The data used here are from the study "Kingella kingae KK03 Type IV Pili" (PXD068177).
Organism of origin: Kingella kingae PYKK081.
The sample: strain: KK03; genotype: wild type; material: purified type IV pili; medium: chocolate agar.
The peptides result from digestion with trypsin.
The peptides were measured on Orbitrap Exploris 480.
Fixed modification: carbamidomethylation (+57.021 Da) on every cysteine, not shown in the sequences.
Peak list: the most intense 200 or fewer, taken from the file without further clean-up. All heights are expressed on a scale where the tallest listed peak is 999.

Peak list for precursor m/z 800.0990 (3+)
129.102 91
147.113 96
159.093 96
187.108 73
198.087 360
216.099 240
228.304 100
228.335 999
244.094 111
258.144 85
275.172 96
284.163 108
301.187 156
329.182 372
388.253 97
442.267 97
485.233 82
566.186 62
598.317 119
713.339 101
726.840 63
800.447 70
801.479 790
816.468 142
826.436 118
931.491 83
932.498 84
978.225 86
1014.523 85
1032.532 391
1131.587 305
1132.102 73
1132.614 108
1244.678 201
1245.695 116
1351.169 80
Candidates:
1. GSALIDPATNTLIVTDNQSVIQK (confidence 99%)
PTMs: none; Chemical formula: C103H176N28O37; Theoretical neutral mass: 2397.2751 Da; Error: +0.0 ppm; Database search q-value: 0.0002; Protein's organism: Kingella kingae; Precursor neutral mass: 2397.275 Da; Order not fixed by the main ion series: G1-A3, D6-T9, N10-L12, N17-V20
Assigned peaks: 147.113 -> y1, 275.172 -> y2, 388.253 -> y3, 816.468 -> y7, 931.491 -> y8, 1032.532 -> y9, 1131.587 -> y10, 1244.678 -> y11, 216.099 -> b3, 329.182 -> b4, 442.267 -> b5, 826.436 -> b9, 129.102 -> y1-H2O, 258.144 -> y2-NH3, 1014.523 -> y9-H2O, 198.087 -> b3-H2O, 301.187 -> a4, 187.108 -> SV internal, 932.498 -> y8+i